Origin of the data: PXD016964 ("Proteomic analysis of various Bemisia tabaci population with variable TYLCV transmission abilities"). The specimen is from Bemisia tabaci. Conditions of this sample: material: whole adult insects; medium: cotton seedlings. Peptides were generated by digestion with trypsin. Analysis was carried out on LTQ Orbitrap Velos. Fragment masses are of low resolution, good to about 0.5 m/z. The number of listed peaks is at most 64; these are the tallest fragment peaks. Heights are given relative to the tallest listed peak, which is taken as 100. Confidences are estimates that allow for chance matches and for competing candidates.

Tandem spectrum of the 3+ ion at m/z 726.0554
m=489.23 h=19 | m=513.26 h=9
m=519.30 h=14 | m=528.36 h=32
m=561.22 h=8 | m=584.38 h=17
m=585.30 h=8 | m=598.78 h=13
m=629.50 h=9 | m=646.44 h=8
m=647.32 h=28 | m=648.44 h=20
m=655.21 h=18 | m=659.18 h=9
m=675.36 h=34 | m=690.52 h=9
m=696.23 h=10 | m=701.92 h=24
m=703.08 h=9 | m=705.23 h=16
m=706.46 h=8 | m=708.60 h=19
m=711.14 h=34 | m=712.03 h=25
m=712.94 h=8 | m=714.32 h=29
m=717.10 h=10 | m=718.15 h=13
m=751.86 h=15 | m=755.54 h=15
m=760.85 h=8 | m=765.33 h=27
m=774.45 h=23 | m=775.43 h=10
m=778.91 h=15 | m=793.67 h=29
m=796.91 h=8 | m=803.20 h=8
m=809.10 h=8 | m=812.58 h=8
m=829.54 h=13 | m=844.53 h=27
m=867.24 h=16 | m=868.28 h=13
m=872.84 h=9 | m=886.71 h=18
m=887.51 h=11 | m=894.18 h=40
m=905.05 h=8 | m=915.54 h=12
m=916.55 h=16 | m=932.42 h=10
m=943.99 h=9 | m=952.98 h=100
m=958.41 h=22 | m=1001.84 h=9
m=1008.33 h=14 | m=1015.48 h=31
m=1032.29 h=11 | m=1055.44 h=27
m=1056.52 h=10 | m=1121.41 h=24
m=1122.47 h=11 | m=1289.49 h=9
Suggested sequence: LAQEAAFYNLPALVDAVQSR 0.90
Calculated mass: 2175.1324 Da
Precursor mass error: +5.5 ppm
Explained intensity: 37%
Cleavages seen: 12 of 19
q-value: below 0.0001
Protein's organism: Bemisia tabaci
Precursor neutral mass: 2175.144 Da
Assignments: {"489.23": "y4", "675.36": "y6", "774.45": "y7", "958.41": "y9", "1055.44": "y10", "528.36": "y10^2", "796.91": "y14^2", "932.42": "y17^2", "1032.29": "y19^2", "513.26": "b5", "1008.33": "b9", "1121.41": "b10", "561.22": "b10^2", "1289.49": "b12", "701.92": "b13^2", "809.10": "b15^2", "844.53": "b16^2", "714.32": "b7-NH3 or y13-H2O^2", "894.18": "b17^2 or b8", "775.43": "y7 M+1", "1056.52": "y10 M+1", "1122.47": "b10 M+1"}